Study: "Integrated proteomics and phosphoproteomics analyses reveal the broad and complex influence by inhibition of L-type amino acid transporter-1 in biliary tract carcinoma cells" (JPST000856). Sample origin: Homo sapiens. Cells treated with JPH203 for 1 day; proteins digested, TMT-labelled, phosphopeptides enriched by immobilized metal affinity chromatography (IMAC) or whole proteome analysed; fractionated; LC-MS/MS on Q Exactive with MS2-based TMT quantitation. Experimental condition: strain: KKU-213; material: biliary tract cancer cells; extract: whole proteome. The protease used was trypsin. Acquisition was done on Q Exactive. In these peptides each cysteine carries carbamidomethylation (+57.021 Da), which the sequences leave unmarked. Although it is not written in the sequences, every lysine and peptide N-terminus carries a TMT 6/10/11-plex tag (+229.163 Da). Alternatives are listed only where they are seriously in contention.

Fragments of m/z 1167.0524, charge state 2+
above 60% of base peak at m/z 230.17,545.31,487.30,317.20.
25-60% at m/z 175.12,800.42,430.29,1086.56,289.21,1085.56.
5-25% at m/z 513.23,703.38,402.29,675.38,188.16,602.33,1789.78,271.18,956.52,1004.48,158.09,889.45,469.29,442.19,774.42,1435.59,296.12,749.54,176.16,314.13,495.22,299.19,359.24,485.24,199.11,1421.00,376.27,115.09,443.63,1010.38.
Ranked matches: {"SIDGTADDEDEGVPTDQAIR": 0.99}
PTMs: only the fixed ones
Formula: C92[13C]4H154N25[15N]O41
Monoisotopic mass: 2332.0869 Da
Precursor mass error: +1.4 ppm
Intensity explained: 86%
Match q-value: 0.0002
Species: Homo sapiens
Neutral mass: 2332.090 Da
Order taken from the database: E9-D10, G12-V13, P14-D16, A18-I19
Ion assignments: 175.12 = y1, 359.24 = y3, 487.30 = y4, 800.42 = y7, 956.52 = y9, 1085.56 = y10, 317.20 = b1, 430.29 = b2, 545.31 = b3, 602.33 = b4, 703.38 = b5, 774.42 = b6, 889.45 = b7, 1004.48 = b8, 158.09 = y1-NH3, 271.18 = y2-NH3, 469.29 = y4-H2O, 289.21 = a1, 402.29 = a2, 675.38 = a5, 199.11 = PT internal, 296.12 = PTD-H2O internal, 314.13 = PTD internal, 442.19 = PTDQ internal, 513.23 = PTDQA internal, 230.17 = cleaved tag, 1086.56 = y10 isotope